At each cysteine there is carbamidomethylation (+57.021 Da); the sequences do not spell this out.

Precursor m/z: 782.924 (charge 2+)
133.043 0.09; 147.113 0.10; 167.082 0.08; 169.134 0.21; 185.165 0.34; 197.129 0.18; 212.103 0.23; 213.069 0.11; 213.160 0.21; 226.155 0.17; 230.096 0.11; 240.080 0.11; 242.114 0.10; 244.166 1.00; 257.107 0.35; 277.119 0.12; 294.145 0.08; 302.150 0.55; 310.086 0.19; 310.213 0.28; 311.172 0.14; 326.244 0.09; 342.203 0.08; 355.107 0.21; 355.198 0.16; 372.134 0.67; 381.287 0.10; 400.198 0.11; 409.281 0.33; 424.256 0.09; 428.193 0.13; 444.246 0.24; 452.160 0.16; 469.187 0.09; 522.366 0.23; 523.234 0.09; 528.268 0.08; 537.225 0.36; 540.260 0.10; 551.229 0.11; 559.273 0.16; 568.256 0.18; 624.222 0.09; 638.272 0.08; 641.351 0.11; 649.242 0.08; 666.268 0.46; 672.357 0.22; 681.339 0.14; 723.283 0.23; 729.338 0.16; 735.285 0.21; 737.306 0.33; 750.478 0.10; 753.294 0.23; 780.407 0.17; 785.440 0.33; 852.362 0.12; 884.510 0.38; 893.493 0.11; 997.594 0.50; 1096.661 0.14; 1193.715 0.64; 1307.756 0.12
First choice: CPNPVLVIIDAEPK
Certainty: 99%
Formula: C70H117N17O21S
Monoisotopic mass: 1563.8331 Da
Intensity explained: 66%
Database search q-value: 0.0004
From protein: 26S proteasome non-ATPase regulatory subunit 7 (rpn-8, O61792)
Residues the ladder does not order: C1-P2, A11-E12
Explained peaks: 147.113: y1, 244.166: y2, 444.246: y4, 559.273: y5, 672.357: y6, 785.440: y7, 884.510: y8, 997.594: y9, 1096.661: y10, 1193.715: y11, 1307.756: y12, 372.134: b3, 469.187: b4, 568.256: b5, 681.339: b6, 780.407: b7, 893.493: b8, 226.155: y2-18, 355.198: y3-18, 240.080: b2-18, 355.107: b3-17, 452.160: b4-17, 551.229: b5-17, 133.043: a1, 230.096: a2, 540.260: a5, 169.134: PV-28 internal, 185.165: VL-28 internal, 197.129: PV internal, 212.103: PN internal, 213.160: VL internal, 310.213: PVL internal, 311.172: NPV internal, 326.244: LVI internal, 342.203: IID internal, 409.281: PVLV internal, 424.256: NPVL internal, 522.366: PVLVI internal

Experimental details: Species sampled: Caenorhabditis elegans. The sample was digested using chymotrypsin.